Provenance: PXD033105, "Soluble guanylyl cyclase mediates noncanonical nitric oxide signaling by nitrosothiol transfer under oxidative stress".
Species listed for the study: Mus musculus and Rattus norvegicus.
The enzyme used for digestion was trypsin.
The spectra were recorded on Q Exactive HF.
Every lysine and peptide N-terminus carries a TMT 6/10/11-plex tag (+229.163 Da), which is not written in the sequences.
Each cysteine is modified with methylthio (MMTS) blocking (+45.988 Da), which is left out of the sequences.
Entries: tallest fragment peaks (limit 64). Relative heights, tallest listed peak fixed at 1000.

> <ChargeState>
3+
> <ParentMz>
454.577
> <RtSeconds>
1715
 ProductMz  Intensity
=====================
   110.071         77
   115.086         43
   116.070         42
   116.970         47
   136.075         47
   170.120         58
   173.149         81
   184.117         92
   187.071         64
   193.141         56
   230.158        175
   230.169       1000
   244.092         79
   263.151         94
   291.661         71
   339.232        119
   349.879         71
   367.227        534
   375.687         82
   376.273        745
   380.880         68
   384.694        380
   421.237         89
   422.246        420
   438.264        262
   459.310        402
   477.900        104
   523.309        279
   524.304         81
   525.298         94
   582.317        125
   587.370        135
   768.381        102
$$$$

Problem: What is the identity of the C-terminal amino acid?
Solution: Lysine, K.

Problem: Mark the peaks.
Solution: immonium H = 110.071, b1 2+ = 184.117, internal GE = 187.071, cleaved tag = 230.169, internal GEG = 244.092, b3 2+ = 263.151, b4 2+ = 291.661, a1 = 339.232, b1 = 367.227, b6-H2O 2+ = 375.687, y1 = 376.273, b6 2+ = 384.694, b2 = 438.264, y2-CH4SO = 459.310, y2 = 523.309, b3 = 525.298, b4 = 582.317, y4-CH4SO = 587.370, b6 = 768.381

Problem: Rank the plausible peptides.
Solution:
1. HASGEGAM(+15.99)K - 99%

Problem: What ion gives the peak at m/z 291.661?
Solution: Ion: b4 2+. m/z: 291.661. Corresponds to the first 4 residues (HASG), charge 2+.